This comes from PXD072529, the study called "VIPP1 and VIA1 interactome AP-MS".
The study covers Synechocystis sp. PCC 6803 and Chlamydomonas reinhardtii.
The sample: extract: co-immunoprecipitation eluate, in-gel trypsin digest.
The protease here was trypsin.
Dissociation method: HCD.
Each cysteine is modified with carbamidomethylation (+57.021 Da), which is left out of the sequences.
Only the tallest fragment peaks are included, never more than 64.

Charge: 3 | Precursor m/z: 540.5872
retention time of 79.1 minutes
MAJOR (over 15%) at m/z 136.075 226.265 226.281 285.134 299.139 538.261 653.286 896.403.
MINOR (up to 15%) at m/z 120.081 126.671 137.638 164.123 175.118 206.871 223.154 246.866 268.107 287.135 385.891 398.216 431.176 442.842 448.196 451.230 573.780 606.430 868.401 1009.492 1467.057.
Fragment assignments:
- Imm-F, 120.081
- Imm-Y, 136.075
- y(1), 175.118
- internal-FH, 285.134
- y(2)-NH3, 287.135
- a(2), 299.139
- internal-FHI, 398.216
- internal-YFH, 448.196
- y(3), 451.230
- y(4), 538.261
- y(10)^2+, 573.780
- y(5), 653.286
- b(7), 868.401
- y(8), 896.403
- y(9), 1009.492
Rank 1: YYFHIGSVDSFER, 99%
Molecular formula: C76H102N18O22 | Error: -1.1 ppm | Cleavages seen: 8 of 12 | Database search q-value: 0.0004 | Protein: AAA+ ATPase domain-containing protein (CHLRE_01g019850v5, A0A2K3E613) | Position in protein: 272-284